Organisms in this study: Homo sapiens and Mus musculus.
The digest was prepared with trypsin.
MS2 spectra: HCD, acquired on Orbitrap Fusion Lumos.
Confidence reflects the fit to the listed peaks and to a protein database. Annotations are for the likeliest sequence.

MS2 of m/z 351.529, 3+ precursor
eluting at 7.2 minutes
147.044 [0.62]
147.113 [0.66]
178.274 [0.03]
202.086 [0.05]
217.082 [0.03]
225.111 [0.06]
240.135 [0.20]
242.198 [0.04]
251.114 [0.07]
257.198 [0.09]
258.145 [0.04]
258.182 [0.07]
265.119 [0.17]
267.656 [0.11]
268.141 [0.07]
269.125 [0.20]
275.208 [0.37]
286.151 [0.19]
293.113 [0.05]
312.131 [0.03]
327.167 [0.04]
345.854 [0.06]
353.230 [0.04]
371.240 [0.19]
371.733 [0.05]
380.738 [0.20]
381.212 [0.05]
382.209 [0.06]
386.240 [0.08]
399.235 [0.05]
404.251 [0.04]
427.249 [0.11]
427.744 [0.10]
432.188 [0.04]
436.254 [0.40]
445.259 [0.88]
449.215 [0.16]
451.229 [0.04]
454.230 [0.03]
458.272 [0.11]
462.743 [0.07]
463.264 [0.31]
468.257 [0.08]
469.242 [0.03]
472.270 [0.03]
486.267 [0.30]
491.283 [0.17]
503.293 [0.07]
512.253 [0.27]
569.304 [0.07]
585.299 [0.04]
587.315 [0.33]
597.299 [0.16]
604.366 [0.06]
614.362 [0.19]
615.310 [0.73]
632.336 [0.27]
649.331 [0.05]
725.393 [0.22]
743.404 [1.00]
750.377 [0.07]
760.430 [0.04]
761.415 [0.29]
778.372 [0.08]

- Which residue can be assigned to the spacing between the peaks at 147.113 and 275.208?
  The residue mass of lysine (K) is 128.095, which matches the gap of 128.095.

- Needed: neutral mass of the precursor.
  1051.565 Da = 3 × (m/z − 1.00728).

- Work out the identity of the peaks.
  147.113 = y1 +K; 275.208 = y2 +K; 404.251 = y3 +E; 491.283 = y4 +S; 604.366 = y5 +I; 380.738 = y6++ +R; 445.259 = y7++ +E; 293.113 = b2 +YE; 449.215 = b3 +R; 225.111 = b3++; 649.331 = b5 +IS; 778.372 = b6 +E; 257.198 = y2-H2O; 258.182 = y2-NH3; 386.240 = y3-H2O; 371.733 = y6-H2O++; 436.254 = y7-H2O++; 432.188 = b3-NH3; 265.119 = a2; 750.377 = a6; 345.854 = precursor-NH3+++; 399.235 = internal ERI; 486.267 = internal ERIS

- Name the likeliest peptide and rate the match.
  YERISEKK
Chance of being right: 0.99

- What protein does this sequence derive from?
  Casein kinase I isoform delta (CSNK1D, P48730, Homo sapiens), residues 225 to 232; it is shared, with other genes numbering 3.